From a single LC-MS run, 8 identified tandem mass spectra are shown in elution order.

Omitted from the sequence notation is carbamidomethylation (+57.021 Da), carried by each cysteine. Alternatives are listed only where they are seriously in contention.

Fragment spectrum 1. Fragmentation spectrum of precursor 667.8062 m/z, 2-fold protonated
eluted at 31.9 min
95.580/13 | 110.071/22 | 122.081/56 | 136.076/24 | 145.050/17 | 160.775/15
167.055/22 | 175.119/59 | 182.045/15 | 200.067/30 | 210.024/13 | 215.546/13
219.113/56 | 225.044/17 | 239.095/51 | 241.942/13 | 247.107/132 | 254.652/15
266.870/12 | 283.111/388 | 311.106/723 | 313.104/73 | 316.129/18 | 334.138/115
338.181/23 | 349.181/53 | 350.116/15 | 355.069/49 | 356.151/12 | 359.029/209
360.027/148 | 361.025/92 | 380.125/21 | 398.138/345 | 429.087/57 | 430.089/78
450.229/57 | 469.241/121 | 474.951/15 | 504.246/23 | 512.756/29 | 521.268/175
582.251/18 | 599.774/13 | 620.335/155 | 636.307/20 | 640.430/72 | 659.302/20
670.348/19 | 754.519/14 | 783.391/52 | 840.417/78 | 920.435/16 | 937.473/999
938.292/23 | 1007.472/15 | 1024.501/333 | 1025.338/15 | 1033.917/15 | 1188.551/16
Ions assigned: {"y1 +R": 175.119, "y3 +SS": 349.181, "y4 +T": 450.229, "y5 +A": 521.268, "y6 +V": 620.335, "y7 +Y": 783.391, "y8 +G": 840.417, "y9 +P": 937.473, "y9²⁺": 469.241, "y10 +S": 1024.501, "y10²⁺": 512.756, "b2 +M[+15.9949]Y": 311.106, "b3 +S": 398.138, "y5-NH3": 504.246, "y10-NH3": 1007.472, "b2-CH4SO": 247.107, "b3-CH4SO": 334.138, "b3-H2O": 380.125, "a2": 283.111, "imm(Y)": 136.076}
Leading candidate: M[+15.9949]YSPGYVATSSR
Confidence: confident
Also possible: none found
Bonds covered: 9 of 11 | Taxon: Synechocystis sp. | Observed mass: 1333.598 Da

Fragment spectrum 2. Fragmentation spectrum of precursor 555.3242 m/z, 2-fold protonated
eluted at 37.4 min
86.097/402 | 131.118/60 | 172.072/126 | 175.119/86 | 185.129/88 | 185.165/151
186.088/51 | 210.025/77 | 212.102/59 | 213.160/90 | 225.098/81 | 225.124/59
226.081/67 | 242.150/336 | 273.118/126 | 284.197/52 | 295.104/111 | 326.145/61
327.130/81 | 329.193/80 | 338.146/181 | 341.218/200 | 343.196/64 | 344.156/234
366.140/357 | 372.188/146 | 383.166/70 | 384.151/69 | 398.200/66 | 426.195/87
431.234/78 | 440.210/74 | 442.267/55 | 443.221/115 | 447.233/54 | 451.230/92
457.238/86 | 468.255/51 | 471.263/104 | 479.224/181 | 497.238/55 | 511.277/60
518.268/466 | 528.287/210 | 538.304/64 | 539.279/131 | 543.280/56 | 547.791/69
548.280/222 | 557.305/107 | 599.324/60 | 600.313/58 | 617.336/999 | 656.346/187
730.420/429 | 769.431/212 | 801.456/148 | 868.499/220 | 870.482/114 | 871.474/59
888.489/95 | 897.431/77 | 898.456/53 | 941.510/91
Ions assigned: {"y1 +R": 175.119, "y3 +PG": 329.193, "y5 +AA": 471.263, "y6 +G": 528.287, "y7 +Q": 656.346, "y8 +I": 769.431, "y9 +V": 868.499, "b2 +LQ": 242.150, "b3 +V": 341.218, "b2-NH3": 225.124, "imm(L/I)": 86.097}
Leading candidate: LQVIQGAAPGR
Confidence: confident
Also possible: none found
Bonds covered: 7 of 10 | Taxon: Synechocystis sp. | Observed mass: 1108.634 Da

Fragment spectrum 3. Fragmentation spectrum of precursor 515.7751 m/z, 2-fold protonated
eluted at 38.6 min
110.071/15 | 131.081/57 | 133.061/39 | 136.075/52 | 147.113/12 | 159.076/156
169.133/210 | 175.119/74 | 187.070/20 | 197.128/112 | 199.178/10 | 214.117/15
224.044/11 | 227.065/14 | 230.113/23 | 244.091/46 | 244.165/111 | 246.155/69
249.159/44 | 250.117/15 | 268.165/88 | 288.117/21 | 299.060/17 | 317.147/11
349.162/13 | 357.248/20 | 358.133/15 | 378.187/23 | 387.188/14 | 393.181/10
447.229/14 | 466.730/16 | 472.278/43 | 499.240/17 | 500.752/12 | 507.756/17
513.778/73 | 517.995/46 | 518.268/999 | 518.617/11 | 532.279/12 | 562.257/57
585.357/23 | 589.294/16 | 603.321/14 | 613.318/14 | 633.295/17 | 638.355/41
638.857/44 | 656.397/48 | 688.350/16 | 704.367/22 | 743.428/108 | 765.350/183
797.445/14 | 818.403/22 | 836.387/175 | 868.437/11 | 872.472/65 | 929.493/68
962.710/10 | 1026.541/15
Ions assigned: {"y1 +K": 147.113, "y2 +P": 244.165, "y3 +L": 357.248, "y4 +D": 472.278, "y5 +L": 585.357, "y6 +A": 656.397, "y7 +S": 743.428, "y8 +E": 872.472, "y9 +G": 929.493, "b2 +TG": 159.076, "b3 +E": 288.117, "a2": 131.081, "int(SALD)": 387.188}
Leading candidate: TGESALDLPK
Confidence: confident
Also possible: none found
Bonds covered: 9 of 9 | Taxon: Synechocystis sp. | Observed mass: 1029.536 Da

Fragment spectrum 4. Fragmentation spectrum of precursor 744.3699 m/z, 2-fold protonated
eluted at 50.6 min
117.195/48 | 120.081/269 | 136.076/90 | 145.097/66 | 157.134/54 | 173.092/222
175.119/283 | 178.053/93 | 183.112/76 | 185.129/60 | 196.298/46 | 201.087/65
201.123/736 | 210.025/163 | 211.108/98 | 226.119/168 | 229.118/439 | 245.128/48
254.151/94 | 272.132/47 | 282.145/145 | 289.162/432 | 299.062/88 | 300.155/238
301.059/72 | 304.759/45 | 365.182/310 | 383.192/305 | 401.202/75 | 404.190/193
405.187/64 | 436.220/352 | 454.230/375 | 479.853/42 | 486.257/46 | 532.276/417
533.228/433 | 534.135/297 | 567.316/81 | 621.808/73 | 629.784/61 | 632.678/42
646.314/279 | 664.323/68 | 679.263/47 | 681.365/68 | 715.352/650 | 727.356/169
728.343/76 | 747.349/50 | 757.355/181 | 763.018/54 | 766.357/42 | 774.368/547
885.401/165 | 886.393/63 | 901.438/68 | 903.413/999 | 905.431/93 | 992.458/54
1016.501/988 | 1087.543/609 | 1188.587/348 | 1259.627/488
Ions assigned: {"y1 +R": 175.119, "y2 +N": 289.162, "y3 +D": 404.190, "y4 +E": 533.228, "y5 +I": 646.314, "y6 +Q": 774.368, "y7 +E": 903.413, "y8 +L": 1016.501, "y9 +A": 1087.543, "y10 +T": 1188.587, "y11 +A": 1259.627, "b2 +EV": 229.118, "b3 +A": 300.155, "b4 +T": 401.202, "y2-NH3": 272.132, "y6-NH3": 757.355, "y7-H2O": 885.401, "y7-NH3": 886.393, "y11-NH3²⁺": 621.808, "b2-H2O": 211.108, "b3-H2O": 282.145, "b4-H2O": 383.192, "b5-H2O": 454.230, "b6-H2O": 567.316, "a2": 201.123, "int(AT-CO)": 145.097, "int(AL-CO)": 157.134, "int(AT)": 173.092, "int(AL)": 185.129}
Leading candidate: EVATALEQIEDNR
Confidence: confident
Also possible: none found
Bonds covered: 11 of 12 | Observed mass: 1486.725 Da

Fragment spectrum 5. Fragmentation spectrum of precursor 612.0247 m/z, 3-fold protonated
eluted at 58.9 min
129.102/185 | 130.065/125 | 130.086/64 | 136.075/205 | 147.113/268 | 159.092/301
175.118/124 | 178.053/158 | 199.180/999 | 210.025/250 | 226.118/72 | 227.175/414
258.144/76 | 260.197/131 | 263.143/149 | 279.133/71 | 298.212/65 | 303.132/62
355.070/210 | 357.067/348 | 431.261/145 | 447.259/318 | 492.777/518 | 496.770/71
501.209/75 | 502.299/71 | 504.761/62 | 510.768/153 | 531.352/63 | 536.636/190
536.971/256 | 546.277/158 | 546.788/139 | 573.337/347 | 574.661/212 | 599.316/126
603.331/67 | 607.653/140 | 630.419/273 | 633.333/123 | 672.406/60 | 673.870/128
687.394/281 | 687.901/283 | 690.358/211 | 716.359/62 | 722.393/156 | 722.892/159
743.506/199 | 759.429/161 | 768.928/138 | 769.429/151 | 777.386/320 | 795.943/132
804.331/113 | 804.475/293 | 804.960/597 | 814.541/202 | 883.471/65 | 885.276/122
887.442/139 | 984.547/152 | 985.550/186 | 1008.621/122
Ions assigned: {"y1 +K": 147.113, "y2 +L": 260.197, "y5 +GTL": 531.352, "y6 +V": 630.419, "y7 +I": 743.506, "y8 +A": 814.541, "y10 +GH": 1008.621, "y13²⁺ +HEV": 687.394, "y14²⁺ +Y": 768.928, "y15³⁺ +A": 536.636, "b2 +LI": 227.175, "b3 +A": 298.212, "b8": 883.471, "b9²⁺ +H": 510.768, "b10²⁺ +A": 546.277, "y1-H2O": 129.102, "y1-NH3": 130.086, "y15-NH3²⁺": 795.943, "b14-H2O²⁺": 722.393, "a2": 199.180, "int(VGT)": 258.144, "int(AYHE)": 501.209, "imm(Y)": 136.075, "y15³⁺ M+1": 536.971, "y13²⁺ M+1": 687.901, "b14-H2O²⁺ M+1": 722.892, "y14²⁺ M+1": 769.429}
Leading candidate: LIAYHEVGHAIVGTLLK
Confidence: confident
Also possible: none found
Bonds covered: 11 of 16 | Taxon: Synechocystis sp. | Observed mass: 1833.052 Da

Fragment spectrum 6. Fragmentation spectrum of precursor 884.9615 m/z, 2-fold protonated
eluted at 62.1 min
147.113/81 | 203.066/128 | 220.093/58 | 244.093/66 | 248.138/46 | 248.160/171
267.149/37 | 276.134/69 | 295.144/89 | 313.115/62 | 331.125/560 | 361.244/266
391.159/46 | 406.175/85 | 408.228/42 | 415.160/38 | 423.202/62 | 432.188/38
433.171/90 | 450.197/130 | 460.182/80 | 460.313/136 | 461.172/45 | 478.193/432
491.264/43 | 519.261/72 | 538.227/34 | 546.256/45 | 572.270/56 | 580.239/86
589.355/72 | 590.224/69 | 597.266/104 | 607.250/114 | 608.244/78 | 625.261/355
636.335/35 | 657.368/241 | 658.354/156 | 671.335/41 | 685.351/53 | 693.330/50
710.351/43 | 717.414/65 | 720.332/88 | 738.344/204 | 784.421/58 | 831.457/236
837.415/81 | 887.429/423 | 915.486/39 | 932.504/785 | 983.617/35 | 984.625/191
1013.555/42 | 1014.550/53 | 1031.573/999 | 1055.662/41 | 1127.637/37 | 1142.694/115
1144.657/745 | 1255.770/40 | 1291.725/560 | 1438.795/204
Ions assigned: {"y1 +K": 147.113, "y2 +T": 248.160, "y3 +L": 361.244, "y4 +V": 460.313, "y5 +E": 589.355, "y6 +Q": 717.414, "y7 +N": 831.457, "y8 +T": 932.504, "y9 +V": 1031.573, "y10 +I": 1144.657, "y11 +F": 1291.725, "y12 +F": 1438.795, "b2 +SD": 203.066, "b3 +Q": 331.125, "b4 +F": 478.193, "b5 +F": 625.261, "b6 +I": 738.344, "b7 +V": 837.415, "y8-NH3": 915.486, "y9-H2O": 1013.555, "y9-NH3": 1014.550, "y10-NH3": 1127.637, "b3-H2O": 313.115, "b4-H2O": 460.182, "b4-NH3": 461.172, "b5-H2O": 607.250, "b6-H2O": 720.332, "a4": 450.197, "a5": 597.266, "a6": 710.351, "int(DQ)": 244.093, "int(QF-CO)": 248.138, "int(FF-CO)": 267.149, "int(QF)": 276.134, "int(FF)": 295.144, "int(DQF)": 391.159, "int(FFI)": 408.228, "int(QFF)": 423.202, "int(DQFF)": 538.227}
Leading candidate: SDQFFIVTNQEVLTK
Confidence: confident
Also possible: none found
Bonds covered: 13 of 14 | Taxon: Synechocystis sp. | Observed mass: 1767.908 Da

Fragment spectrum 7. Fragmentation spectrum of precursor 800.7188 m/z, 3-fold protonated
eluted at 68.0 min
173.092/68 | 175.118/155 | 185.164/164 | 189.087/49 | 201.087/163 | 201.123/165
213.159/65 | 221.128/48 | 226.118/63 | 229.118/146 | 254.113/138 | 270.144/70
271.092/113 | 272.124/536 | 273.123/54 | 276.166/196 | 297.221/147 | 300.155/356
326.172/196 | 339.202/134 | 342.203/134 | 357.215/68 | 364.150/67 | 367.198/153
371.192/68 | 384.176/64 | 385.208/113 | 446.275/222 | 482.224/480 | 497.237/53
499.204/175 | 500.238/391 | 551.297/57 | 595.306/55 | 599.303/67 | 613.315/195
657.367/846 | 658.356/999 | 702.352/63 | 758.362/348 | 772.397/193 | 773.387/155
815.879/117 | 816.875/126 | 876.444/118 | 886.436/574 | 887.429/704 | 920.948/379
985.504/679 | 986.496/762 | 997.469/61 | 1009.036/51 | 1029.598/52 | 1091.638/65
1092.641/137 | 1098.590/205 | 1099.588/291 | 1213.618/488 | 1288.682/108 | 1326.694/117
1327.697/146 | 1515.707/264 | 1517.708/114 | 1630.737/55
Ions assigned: {"y1 +R": 175.118, "y5": 702.352, "y12": 1515.707, "y12²⁺": 758.362, "y13 +D": 1630.737, "y13²⁺": 815.879, "y15²⁺ +PL": 920.948, "b2 +ST": 189.087, "y17-H2O²⁺": 997.469, "b3-H2O": 270.144, "b4-H2O": 371.192}
Leading candidate: STVTGNPLDPTELNQMHGFWR
Confidence: probable
Also possible: none found
Bonds covered: 6 of 20 | Taxon: Synechocystis sp. | Observed mass: 2399.135 Da
Probable co-eluting peptide: EAALDIVNDPNGITR/2 at m/z 799.41, with b2 201.087, b3 272.124, y2 276.166, b4 385.208, y4 446.275, b5 500.238, y6 657.367, y7 772.397, y8 886.436, y9 985.504, y10 1098.590, y11 1213.618, y12 1326.694

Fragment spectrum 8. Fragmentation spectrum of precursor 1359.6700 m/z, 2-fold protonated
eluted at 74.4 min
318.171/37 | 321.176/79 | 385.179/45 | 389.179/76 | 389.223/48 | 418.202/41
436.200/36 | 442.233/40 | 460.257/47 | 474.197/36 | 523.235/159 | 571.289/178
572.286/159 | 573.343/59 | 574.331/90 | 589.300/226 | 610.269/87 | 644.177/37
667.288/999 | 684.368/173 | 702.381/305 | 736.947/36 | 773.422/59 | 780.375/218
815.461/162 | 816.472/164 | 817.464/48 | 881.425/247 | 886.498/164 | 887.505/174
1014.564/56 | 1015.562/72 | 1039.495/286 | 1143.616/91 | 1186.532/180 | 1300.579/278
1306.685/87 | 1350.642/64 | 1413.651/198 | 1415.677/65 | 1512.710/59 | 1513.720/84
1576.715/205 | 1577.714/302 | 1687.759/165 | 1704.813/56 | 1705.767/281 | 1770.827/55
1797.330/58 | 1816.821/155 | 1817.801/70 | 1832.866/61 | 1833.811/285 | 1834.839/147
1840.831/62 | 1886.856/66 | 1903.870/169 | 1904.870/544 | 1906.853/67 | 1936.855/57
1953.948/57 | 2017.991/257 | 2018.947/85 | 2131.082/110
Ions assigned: {"y3 +SSK": 321.176, "y4 +D": 436.200, "y5 +S": 523.235, "y6 +S": 610.269, "y7 +G": 667.288, "y8 +I": 780.375, "y9 +T": 881.425, "y11 +GT": 1039.495, "y12 +M[+15.9949]": 1186.532, "y13 +N": 1300.579, "y14 +L": 1413.651, "y15 +Y": 1576.715, "y17 +QQ": 1832.866, "y18 +A": 1903.870, "b4": 442.233, "b5 +F": 589.300, "b6 +L": 702.381, "b7 +L": 815.461, "b8 +A": 886.498, "b9 +Q": 1014.564, "y15-CH4SO": 1512.710, "y16-NH3": 1687.759, "y18-NH3": 1886.856, "b5-H2O": 571.289, "b6-H2O": 684.368, "p-H2O²⁺": 1350.642, "int(ALQF)": 460.257, "b8 M+1": 887.505, "y15-CH4SO M+1": 1513.720, "y15 M+1": 1577.714}
Leading candidate: EALQFLLAQQYLNM[+15.9949]GTTIGSSDSSK
Confidence: confident
Also possible: none found
Bonds covered: 18 of 24 | Taxon: Synechocystis sp. | Observed mass: 2717.325 Da

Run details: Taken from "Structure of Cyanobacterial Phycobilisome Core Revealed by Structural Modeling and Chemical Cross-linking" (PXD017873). In terms of species, the sample is from Synechocystis sp. PCC 6803 substr. GT-S. Sample conditions: treatment: BS3 chemical cross-linking. Enzymatic digestion was performed using trypsin. The mass spectrometer was Q Exactive HF.